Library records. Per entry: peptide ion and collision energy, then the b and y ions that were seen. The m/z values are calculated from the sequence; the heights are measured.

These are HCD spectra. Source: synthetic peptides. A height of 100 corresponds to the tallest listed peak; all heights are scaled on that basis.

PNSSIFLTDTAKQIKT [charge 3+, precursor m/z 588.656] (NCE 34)
120.066 34 y1
212.103 100 b2
248.160 52 y2
299.135 60 b3
309.203 2 y5(2+)
344.721 3 y6(2+)
361.245 8 y3
386.167 37 b4
395.245 10 y7(2+)
452.759 10 y8(2+)
489.303 15 y4
499.251 54 b5
503.282 19 y9(2+)
559.824 7 y10(2+)
617.398 21 y5
633.359 19 y11(2+)
646.320 69 b6
688.435 17 y6
689.901 5 y12(2+)
702.362 9 b13(2+)
733.417 3 y13(2+)
758.904 3 b14(2+)
759.404 26 b7
776.933 8 y14(2+)
789.483 24 y7
833.954 6 y15(2+)
904.510 34 y8
975.478 5 b9
1005.557 54 y9
1118.642 22 y10
1147.563 4 b11
1265.710 17 y11
1275.658 3 b12
1378.794 2 y12
1403.717 3 b13

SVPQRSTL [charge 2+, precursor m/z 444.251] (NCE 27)
187.108 8 b2
351.201 100 y6(2+)
476.283 1 y4
604.341 3 y5
701.394 41 y6

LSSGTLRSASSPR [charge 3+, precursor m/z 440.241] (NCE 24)
201.123 10 b2
437.243 1 b9(2+)
487.773 3 y9(2+)
516.283 11 y10(2+)
559.799 99 y11(2+)
603.315 100 y12(2+)

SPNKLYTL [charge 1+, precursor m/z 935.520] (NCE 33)
185.092 24 b2
233.150 3 y2
299.135 12 b3
396.213 2 y3
427.230 53 b4
540.314 100 b5
637.392 11 y5
703.377 32 b6
804.425 10 b7

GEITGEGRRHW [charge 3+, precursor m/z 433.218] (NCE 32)
187.071 22 b2
205.097 5 y1
342.156 9 y2
356.194 20 y5(2+)
449.226 34 y7(2+)
499.749 100 y8(2+)
547.279 9 b10(2+)
556.291 96 y9(2+)

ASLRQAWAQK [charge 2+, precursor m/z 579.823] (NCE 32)
147.113 60 y1
159.076 5 b2
275.171 24 y2
314.182 2 b6(2+)
346.208 32 y3
407.222 21 b7(2+)
428.262 12 b4
442.741 22 b8(2+)
500.788 5 y8(2+)
506.770 6 b9(2+)
532.288 15 y4
544.304 7 y9(2+)
556.320 9 b5
603.325 5 y5
627.357 42 b6
731.383 5 y6
813.437 65 b7
884.474 100 b8
887.485 3 y7
1000.569 2 y8
1012.532 53 b9

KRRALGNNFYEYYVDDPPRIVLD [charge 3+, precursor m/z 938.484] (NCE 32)
247.129 2 y2
455.770 2 b8(2+)
529.304 2 b9(2+)
610.836 3 b10(2+)
615.382 2 y5
675.357 15 b11(2+)
712.435 1 y6
756.889 5 b12(2+)
809.488 99 y7
838.421 5 b13(2+)
887.955 3 b14(2+)
924.515 6 y8
945.468 22 b15(2+)
1002.982 100 b16(2+)
1039.542 2 y9
1138.610 3 y10
1301.674 2 y11

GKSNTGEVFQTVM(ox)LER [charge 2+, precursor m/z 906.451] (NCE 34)
175.119 69 y1
186.124 100 b2
273.156 31 b3
304.162 20 y2
387.199 22 b4
417.246 22 y3
564.281 22 y4
663.349 17 y5
674.310 20 b7
764.397 46 y6
773.379 20 b8
892.456 35 y7
1039.524 62 y8
1138.593 28 y9
1267.635 10 y10
1324.657 38 y11
1539.747 10 y13
1626.779 15 y14

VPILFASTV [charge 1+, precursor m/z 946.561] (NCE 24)
197.128 2 b2
306.166 2 y3
310.213 9 b3
377.203 2 y4
423.297 33 b4
524.271 14 y5
570.365 55 b5
637.356 25 y6
641.402 100 b6
728.434 47 b7
750.440 3 y7
829.482 32 b8
847.492 11 y8

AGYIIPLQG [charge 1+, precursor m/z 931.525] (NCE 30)
204.098 51 y2
292.129 65 b3
317.182 10 y3
405.213 60 b4
414.235 100 y4
518.297 6 b5
527.319 12 y5
615.350 6 b6
728.434 2 b7
856.493 1 b8

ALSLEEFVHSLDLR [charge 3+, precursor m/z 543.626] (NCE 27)
175.119 1 y1
185.128 20 b2
272.160 5 b3
288.203 9 y2
370.706 3 y6(2+)
403.230 2 y3
420.240 1 y7(2+)
493.775 5 y8(2+)
514.287 1 b5
516.314 2 y4
558.296 8 y9(2+)
603.346 8 y5
622.817 25 y10(2+)
679.359 19 y11(2+)
722.875 100 y12(2+)
727.880 2 b13(2+)
740.405 15 y6
779.417 3 y13(2+)
839.473 5 y7
986.542 3 y8
1115.584 2 y9
1244.627 2 y10

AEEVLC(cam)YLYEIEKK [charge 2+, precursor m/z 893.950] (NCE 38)
147.113 8 y1
201.087 100 b2
275.208 21 y2
330.130 87 b3
404.250 13 y3
429.198 18 b4
517.334 17 y4
542.282 3 b5
623.313 2 y9(2+)
646.377 13 y5
809.440 21 y6
922.524 12 y7
1085.588 13 y8
1245.618 18 y9
1358.702 10 y10
1457.771 1 y11